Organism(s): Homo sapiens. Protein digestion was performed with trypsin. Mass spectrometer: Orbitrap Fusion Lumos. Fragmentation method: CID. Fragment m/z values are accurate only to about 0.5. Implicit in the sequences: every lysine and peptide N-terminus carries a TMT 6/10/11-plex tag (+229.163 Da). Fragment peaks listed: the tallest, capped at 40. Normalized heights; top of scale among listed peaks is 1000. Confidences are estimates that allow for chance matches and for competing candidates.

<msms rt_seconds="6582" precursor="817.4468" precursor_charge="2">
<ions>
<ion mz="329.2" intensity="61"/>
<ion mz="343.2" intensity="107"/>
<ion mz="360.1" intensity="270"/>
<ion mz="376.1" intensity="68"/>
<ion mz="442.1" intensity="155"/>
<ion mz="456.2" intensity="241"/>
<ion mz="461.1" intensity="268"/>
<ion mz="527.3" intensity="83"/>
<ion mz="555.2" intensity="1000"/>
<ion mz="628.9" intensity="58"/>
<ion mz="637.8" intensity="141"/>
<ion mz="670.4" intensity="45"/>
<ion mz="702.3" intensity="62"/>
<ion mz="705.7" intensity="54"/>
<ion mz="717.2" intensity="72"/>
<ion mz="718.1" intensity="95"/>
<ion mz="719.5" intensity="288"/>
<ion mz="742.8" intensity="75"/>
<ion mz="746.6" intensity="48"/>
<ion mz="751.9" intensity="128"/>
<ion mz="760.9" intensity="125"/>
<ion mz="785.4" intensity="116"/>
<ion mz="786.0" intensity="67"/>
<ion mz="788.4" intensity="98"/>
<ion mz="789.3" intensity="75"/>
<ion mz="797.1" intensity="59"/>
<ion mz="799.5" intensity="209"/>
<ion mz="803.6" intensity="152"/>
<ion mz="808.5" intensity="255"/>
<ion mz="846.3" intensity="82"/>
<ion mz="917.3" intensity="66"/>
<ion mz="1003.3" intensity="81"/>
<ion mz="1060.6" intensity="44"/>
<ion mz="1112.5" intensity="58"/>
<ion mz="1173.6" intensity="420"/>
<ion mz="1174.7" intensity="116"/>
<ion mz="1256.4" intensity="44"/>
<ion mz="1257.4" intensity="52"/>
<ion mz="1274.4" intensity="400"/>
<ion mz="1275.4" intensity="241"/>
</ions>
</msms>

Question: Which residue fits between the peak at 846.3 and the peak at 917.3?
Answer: The interval measures 71.0 and matches alanine (A), residue mass 71.0.

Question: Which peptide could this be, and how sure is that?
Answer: SVGMIAGGTGITPML (confidence 99%)

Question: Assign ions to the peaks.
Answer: 360.1 = y3 | 456.2 = b3-NH3 | 461.1 = y4 | 717.2 = b5 | 788.4 = b6 | 808.5 = p-H2O++ | 846.3 = y9 | 917.3 = y10 | 1003.3 = b9 | 1060.6 = b10 | 1173.6 = b11 | 1174.7 = b11 13C | 1274.4 = b12 | 1275.4 = b12 13C

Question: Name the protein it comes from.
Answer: NADH-cytochrome b5 reductase 3 (CYB5R3, P00387), residues 174 to 188.

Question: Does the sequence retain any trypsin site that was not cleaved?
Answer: Zero missed sites.

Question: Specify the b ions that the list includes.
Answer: b5, b6, b9, b10, b11 and b12.

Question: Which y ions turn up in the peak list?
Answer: y3, y4, y9 and y10.